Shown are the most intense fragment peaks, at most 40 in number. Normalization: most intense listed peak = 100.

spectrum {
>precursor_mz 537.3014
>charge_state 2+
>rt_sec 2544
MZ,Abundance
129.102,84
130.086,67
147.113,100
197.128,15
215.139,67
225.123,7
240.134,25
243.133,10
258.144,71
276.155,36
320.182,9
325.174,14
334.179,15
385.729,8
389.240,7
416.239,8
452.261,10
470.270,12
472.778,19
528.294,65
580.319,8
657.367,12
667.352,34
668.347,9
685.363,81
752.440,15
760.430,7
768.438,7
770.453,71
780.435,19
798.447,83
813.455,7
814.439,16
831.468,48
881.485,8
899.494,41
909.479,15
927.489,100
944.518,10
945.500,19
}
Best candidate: EIARQSIEK 0.99
PTMs: none; Monoisotopic mass: 1072.5877 Da; Precursor error: +0.5 ppm; Bond coverage: 7 of 8; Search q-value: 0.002; From protein: Kinesin-like protein KIF20B isoform X1 (LOC113499871, A0A7E5W7P1); Position in protein: 1179-1187; Taxon: Trichoplusia ni; Order not shown by the fragments: Q5-S6
Labelled peaks:
  129.102 y1-H2O
  130.086 y1-NH3
  147.113 y1
  215.139 a2
  225.123 b2-H2O
  243.133 b2
  258.144 y2-H2O
  276.155 y2
  334.179 b6-H2O^2+
  389.240 y3
  416.239 y7^2+
  452.261 b4-H2O
  470.270 b4
  472.778 y8^2+
  528.294 prec-H2O^2+
  580.319 b5-H2O
  657.367 a6
  667.352 b6-H2O
  685.363 b6
  760.430 y6
  770.453 a7
  780.435 b7-H2O
  798.447 b7
  813.455 y7-H2O
  814.439 y7-NH3
  831.468 y7
  899.494 a8
  909.479 b8-H2O
  927.489 b8

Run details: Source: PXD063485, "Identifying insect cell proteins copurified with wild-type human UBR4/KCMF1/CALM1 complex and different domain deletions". Sample source (organism): Trichoplusia ni. Conditions of this sample: strain: High Five cells; material: purified recombinant human UBR4/KCMF1/CALM1 complex with copurified insect proteins; extract: HisTrap affinity and size-exclusion purification. Proteins were subjected to digestion with trypsin. The measurements used Orbitrap Exploris 480 as the mass spectrometer and HCD for fragmentation.